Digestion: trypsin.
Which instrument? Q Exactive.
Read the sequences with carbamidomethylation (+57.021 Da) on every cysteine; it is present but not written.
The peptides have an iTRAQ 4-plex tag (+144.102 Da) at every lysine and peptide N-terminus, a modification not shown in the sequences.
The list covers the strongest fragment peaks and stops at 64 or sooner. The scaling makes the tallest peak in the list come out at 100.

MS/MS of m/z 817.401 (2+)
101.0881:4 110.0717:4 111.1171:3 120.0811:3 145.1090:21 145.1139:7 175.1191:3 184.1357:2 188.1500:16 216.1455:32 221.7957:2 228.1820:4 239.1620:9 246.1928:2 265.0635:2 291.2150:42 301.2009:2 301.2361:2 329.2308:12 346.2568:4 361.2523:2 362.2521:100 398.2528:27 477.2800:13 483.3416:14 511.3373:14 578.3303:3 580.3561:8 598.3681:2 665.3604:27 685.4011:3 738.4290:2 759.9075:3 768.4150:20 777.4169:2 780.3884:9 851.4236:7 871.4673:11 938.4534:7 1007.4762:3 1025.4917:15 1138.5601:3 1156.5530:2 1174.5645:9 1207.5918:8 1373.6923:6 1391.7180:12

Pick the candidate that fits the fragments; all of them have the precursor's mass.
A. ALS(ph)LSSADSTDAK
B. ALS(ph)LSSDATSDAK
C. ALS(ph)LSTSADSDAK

Option A. Matched b and y ions by option: 12 for A, 10 for B and 8 for C.

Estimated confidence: 0.99
Identified fragments:
- 145.11: intact tag
- 188.15: a1
- 216.15: b1
- 291.22: y1
- 301.24: a2
- 329.23: b2
- 362.25: y2
- 398.25: b3-H3PO4
- 477.28: y3
- 511.34: b4-H3PO4
- 578.33: y4
- 598.37: b5-H3PO4
- 665.36: y5
- 685.40: b6-H3PO4
- 768.42: parent-H3PO4++
- 780.39: y6
- 851.42: y7
- 871.47: b8-H3PO4
- 938.45: y8
- 1007.48: y9-H2O
- 1025.49: y9
- 1138.56: y10
- 1174.56: b11-H3PO4
- 1207.59: y11-H3PO4